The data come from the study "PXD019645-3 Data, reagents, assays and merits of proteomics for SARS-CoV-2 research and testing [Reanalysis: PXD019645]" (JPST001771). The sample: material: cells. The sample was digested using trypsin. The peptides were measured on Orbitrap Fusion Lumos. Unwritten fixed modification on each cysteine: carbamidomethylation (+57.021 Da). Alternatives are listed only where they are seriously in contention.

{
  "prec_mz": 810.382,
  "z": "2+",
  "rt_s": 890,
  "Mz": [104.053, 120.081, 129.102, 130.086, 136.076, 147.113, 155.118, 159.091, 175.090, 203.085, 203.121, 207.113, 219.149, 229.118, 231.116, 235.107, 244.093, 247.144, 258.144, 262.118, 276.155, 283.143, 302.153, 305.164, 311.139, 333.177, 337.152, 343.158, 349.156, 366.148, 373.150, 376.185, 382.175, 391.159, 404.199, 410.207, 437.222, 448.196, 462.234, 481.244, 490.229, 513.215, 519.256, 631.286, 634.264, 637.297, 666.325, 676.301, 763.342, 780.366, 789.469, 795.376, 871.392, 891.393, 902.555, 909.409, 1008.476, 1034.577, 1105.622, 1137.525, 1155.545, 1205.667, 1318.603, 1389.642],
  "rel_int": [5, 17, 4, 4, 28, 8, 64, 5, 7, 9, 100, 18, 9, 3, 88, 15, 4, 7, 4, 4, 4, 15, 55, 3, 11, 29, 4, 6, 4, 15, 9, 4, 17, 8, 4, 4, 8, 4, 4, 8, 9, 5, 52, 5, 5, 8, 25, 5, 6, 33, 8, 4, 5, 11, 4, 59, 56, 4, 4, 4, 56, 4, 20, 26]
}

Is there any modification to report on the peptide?
No, there is none to report.

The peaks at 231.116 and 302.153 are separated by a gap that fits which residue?
Subtraction gives 71.037, which matches the residue mass of alanine (A) (71.037).

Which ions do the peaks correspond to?
147.113 -> y(1) +K, 276.155 -> y(2) +E, 333.177 -> y(3) +G, 519.256 -> y(4) +W, 666.325 -> y(5) +F, 780.366 -> y(6) +N, 909.409 -> y(7) +E, 1008.476 -> y(8) +V, 1155.545 -> y(9) +F, 1318.603 -> y(10) +Y, 1389.642 -> y(11) +A, 231.116 -> b(2) +VM, 302.153 -> b(3) +A, 129.102 -> y(1)-H2O, 130.086 -> y(1)-NH3, 258.144 -> y(2)-H2O, 763.342 -> y(6)-NH3, 382.175 -> y(6)-NH3 2+, 891.393 -> y(7)-H2O, 1137.525 -> y(9)-H2O, 203.121 -> a(2), 175.090 -> MA-CO internal, 203.085 -> MA internal, 207.113 -> AY-CO internal, 219.149 -> FV-CO internal, 229.118 -> VE internal, 235.107 -> AY internal, 244.093 -> EN internal, 247.144 -> FV internal, 262.118 -> NF internal, 283.143 -> YF-CO internal, 311.139 -> YF internal, 343.158 -> VEN internal, 366.148 -> MAY internal, 373.150 -> WGE internal, 376.185 -> FVE internal, 391.159 -> ENF internal, 410.207 -> YFV internal, 448.196 -> NFW internal, 481.244 -> AYFV internal, 490.229 -> FVEN internal, 513.215 -> MAYF internal, 104.053 -> imm(M), 120.081 -> imm(F), 136.076 -> imm(Y), 159.091 -> imm(W)

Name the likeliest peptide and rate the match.
VMAYFVENFWGEK
Conf.: 99%

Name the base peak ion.
Ion: a(2). m/z: 203.121. Corresponds to the first 2 residues (VM), charge 1+, minus CO.

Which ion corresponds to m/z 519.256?
Ion y(4) is the peak at m/z 519.256: the last 4 residues (WGEK), charge 1+.

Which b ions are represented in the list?
b2 and b3.

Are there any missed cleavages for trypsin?
The peptide contains none.